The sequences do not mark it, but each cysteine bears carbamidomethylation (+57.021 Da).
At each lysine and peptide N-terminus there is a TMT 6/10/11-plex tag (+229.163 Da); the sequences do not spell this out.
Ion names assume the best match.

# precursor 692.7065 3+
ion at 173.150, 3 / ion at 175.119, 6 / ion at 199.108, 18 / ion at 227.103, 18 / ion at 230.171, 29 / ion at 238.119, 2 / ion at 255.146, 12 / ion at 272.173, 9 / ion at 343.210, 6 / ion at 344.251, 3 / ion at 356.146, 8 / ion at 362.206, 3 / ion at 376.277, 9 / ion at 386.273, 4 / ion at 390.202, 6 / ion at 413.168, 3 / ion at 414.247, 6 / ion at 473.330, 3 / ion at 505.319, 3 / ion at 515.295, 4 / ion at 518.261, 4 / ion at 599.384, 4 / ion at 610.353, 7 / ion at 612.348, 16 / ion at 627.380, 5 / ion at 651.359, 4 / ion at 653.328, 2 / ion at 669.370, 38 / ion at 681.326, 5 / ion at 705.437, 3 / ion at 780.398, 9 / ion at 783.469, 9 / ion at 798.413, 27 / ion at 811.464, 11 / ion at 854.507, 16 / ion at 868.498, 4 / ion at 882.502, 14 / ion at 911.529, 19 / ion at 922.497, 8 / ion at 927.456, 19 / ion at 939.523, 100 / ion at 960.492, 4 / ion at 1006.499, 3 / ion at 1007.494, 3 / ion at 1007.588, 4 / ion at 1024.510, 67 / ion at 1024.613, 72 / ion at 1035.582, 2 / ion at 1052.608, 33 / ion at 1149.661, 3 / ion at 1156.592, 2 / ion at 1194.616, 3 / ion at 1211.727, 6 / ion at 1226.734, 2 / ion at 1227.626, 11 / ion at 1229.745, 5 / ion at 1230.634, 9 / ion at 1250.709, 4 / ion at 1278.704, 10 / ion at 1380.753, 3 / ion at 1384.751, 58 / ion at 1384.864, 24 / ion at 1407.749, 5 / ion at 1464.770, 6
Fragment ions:
175.119  y1
272.173  y2
343.210  y3
414.247  y4
515.295  y5
612.348  y6
669.370  y7
798.413  y8
927.456  y9
1024.510  y10
1194.616  y12
386.273  b1
627.380  b4
811.464  b6
882.502  b7
939.523  b8
1052.608  b9
1149.661  b10
1278.704  b11
1407.749  b12
1464.770  b13
255.146  y2-17
651.359  y7-18
780.398  y8-18
1006.499  y10-18
610.353  b4-17
922.497  b8-17
1035.582  b9-17
599.384  a4
783.469  a6
854.507  a7
911.529  a8
1024.613  a9
1250.709  a11
199.108  internal-PT
227.103  internal-PE
356.146  internal-PEE
413.168  internal-PEEG
230.171  intact tag
1007.494  y10-18 isotope
Top hit: RGPSPSAGLPEEGPTAAPR, 0.99
Molecular formula: C86[13C]4H147N26[15N]O29
Monoisotopic mass: 2075.0963 Da
Precursor error: +0.7 ppm
Intensity explained: 78%
Bonds covered: 15 of 18
Protein: TRIO and F-actin-binding protein (TRIOBP, Q9H2D6)

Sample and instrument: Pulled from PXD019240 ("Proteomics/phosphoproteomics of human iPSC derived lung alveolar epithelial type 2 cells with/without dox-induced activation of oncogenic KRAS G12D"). The sample is from Homo sapiens. Protease: trypsin. Acquired on Q Exactive HF-X. Note that fragments of known charge are reported as if singly charged.